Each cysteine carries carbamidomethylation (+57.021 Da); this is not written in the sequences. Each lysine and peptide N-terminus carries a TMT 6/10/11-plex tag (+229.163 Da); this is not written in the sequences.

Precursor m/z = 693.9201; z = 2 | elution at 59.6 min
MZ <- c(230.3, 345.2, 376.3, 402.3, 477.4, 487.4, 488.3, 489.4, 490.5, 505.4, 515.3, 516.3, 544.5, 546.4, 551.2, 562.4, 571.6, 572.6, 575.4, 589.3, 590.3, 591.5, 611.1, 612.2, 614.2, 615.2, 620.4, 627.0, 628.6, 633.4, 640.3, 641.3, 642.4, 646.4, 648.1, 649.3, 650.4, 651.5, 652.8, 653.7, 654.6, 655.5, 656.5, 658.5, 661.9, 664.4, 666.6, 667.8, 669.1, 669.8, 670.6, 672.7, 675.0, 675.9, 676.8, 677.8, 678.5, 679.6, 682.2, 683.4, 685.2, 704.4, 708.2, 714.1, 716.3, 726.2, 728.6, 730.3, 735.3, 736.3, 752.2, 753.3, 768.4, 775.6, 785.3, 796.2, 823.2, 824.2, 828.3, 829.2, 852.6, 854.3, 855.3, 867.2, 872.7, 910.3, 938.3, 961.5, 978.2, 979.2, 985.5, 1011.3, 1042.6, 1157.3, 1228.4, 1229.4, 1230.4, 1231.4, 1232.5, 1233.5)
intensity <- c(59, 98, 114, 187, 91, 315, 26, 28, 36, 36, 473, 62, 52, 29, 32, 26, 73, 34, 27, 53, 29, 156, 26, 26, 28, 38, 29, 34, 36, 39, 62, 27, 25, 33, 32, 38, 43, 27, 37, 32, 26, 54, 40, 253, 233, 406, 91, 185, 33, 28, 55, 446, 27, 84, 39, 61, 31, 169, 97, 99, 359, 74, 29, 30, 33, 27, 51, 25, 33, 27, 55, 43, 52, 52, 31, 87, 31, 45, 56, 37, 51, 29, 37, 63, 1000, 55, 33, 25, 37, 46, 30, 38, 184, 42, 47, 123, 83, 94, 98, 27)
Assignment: DGLPALNTK
Posterior probability: 99%
Other possibilities: none in contention
Modifications: only the fixed ones
Monoisotopic mass: 1385.8284 Da
Precursor mass error: -2.0 ppm
Explained intensity: 38%
Backbone bonds with an ion: 7 of 8
From protein: Diacylglycerol kinase delta (DGKD, Q16760)
Position in protein: 710-718
Taxon: Homo sapiens
Precursor neutral mass: 1385.826 Da
Peak annotations: 345.2 b1 | 376.3 y1 | 402.3 b2 | 477.4 y2 | 487.4 a3 | 515.3 b3 | 516.3 b3+i | 591.5 y3 | 655.5 a5 | 683.4 b5 | 685.2 precursor-H2O^2 | 872.7 y6 | 1042.6 y8

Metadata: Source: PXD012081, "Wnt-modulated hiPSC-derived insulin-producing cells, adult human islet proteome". The sample derives from Homo sapiens. The study tests whether modulating Wnt signalling (WNT3A, WNT4, WNT5A, WNT5B, WNT5A plus WNT5B, or the tankyrase inhibitor G007-LK) helps hiPSC-derived stage 7 insulin-producing cells mature toward adult human islets. Cells from three hiPSC lines at stages S6, S7 day 7, S7 day 14 and Wnt-modulated S7 cells, together with pooled adult human islets, were compared by TMT 11-plex global proteomics. Each LC-MS run is one basic-pH fraction of a multiplexed pool, so each run holds all conditions. Peptides were produced with trypsin as the protease. The peptide ions were fragmented by CID; the mass spectrometer was Orbitrap Fusion. Fragment masses are of low resolution, good to about 0.5 m/z.